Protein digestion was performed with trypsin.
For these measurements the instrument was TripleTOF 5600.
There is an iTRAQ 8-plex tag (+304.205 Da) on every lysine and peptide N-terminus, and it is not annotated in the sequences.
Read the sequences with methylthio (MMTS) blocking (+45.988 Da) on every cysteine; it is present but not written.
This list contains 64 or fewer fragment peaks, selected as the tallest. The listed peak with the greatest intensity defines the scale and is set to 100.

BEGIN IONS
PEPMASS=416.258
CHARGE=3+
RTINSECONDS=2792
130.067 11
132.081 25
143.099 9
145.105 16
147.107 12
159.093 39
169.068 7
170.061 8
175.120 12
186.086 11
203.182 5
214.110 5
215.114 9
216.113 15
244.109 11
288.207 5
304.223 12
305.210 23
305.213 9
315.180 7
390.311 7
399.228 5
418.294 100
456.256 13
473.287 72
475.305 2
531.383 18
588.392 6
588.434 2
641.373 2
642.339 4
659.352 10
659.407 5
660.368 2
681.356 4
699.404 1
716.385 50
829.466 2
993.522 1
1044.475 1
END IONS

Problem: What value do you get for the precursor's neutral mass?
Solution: (m/z − 1.00728) × 3 = 1245.752 Da.

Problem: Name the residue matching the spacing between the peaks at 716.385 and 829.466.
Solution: The difference is 113.081, which corresponds to leucine or isoleucine (L/I), residue mass 113.084.

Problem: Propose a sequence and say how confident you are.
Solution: LIGWGQIR (0.99)

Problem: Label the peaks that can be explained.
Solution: imm W at 159.09, y1 at 175.12, int. GQ at 186.09, int. GW-CO at 216.11, int. GW at 244.11, y2 at 288.21, intact tag at 305.21, y3-NH3 at 399.23, b1 at 418.29, y4-NH3 at 456.26, y4 at 473.29, b2 at 531.38, b3 at 588.39, y5-NH3 at 642.34, y5 at 659.35, y6 at 716.39, y7 at 829.47

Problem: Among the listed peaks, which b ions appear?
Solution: b1, b2 and b3.

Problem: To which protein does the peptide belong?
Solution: Eukaryotic translation initiation factor 2 subunit 3B (EIF2S3B, Q2VIR3), residues 453 to 460; it is shared, with other genes numbering 1.

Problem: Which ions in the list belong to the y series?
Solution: y1, y2, y4, y5, y6 and y7.

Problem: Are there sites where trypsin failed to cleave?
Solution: Missed sites: 0.